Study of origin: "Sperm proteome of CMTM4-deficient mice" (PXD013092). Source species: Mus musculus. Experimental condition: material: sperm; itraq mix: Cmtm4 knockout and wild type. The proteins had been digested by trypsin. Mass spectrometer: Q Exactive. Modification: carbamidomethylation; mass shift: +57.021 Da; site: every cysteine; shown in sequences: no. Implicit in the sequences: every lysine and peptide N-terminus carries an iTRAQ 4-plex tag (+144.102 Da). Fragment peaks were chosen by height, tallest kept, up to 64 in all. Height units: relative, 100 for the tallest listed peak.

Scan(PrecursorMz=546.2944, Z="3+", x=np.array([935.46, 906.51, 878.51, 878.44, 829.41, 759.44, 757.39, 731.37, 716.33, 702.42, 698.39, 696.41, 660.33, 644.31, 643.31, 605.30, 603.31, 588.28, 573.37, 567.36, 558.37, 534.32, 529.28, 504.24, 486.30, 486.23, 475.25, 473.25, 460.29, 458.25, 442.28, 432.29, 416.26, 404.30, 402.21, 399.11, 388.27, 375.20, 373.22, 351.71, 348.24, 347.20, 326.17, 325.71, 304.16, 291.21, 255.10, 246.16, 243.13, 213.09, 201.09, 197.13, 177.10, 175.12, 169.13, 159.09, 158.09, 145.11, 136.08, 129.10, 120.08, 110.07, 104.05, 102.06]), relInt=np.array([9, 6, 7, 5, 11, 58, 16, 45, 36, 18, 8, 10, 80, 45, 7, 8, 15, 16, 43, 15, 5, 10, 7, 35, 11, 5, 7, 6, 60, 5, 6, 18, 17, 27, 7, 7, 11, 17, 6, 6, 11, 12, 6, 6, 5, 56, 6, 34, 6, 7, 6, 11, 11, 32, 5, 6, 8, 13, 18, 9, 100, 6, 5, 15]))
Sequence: TTLLEGFAGVEEAR
Posterior probability: 99%
Modified residues: only the fixed ones
Molecular formula: C69[13C]3H117N18[15N]O24
Calculated monoisotopic mass: 1635.8590 Da
From protein: Nuclear pore complex protein Nup214 (Nup214, Q80U93)
Organism: Mus musculus
Fragment assignments: 175.12 [y1+], 375.20 [y3+], 504.24 [y4+], 603.31 [y5+], 660.33 [y6+], 731.37 [y7+], 878.44 [y8+], 935.46 [y9+], 246.16 [b1+], 347.20 [b2+], 460.29 [b3+], 573.37 [b4+], 702.42 [b5+], 759.44 [b6+], 906.51 [b7+], 158.09 [y1-NH3+], 486.23 [y4-H2O+], 643.31 [y6-NH3+], 442.28 [b3-H2O+], 432.29 [a3+], 878.51 [a7+], 201.09 [int. EA], 243.13 [int. LE], 102.06 [E immonium], 120.08 [F immonium], 145.11 [cleaved tag]